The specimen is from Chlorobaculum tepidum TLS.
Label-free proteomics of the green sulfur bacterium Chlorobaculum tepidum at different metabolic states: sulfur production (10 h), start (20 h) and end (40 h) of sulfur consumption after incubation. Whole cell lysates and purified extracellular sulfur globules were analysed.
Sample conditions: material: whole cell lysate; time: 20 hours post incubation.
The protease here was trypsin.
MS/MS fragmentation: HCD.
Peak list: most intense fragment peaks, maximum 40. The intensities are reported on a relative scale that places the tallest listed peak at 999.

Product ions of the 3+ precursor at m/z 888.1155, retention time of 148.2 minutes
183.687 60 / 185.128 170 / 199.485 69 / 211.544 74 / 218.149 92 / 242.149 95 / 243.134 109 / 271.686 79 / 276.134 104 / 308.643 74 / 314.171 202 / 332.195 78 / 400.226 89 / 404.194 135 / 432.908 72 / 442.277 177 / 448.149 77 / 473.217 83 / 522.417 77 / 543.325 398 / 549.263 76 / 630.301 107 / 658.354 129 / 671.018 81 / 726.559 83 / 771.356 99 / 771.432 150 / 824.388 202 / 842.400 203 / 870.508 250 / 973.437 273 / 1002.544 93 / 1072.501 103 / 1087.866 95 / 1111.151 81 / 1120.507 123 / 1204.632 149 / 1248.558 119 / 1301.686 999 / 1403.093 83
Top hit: GVHTTTSSAMFQLPGGGYVIDTPGIR (probable)
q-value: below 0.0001 | Organism: Chlorobaculum tepidum | Neutral mass: 2661.325 Da | Order not fixed by the main ion series: G1-S8, G15-Y18, P23-R26
Peaks accounted for: 1301.69 = y13, 543.33 = y5, 973.44 = b10, 870.51 = y8, 842.40 = b9, 824.39 = b9-H2O, 442.28 = y4, 771.43 = y7, 1204.63 = y12, 658.35 = y6, 1120.51 = b11, 1248.56 = b12, 276.13 = FQ internal, 771.36 = b8, 242.15 = QL internal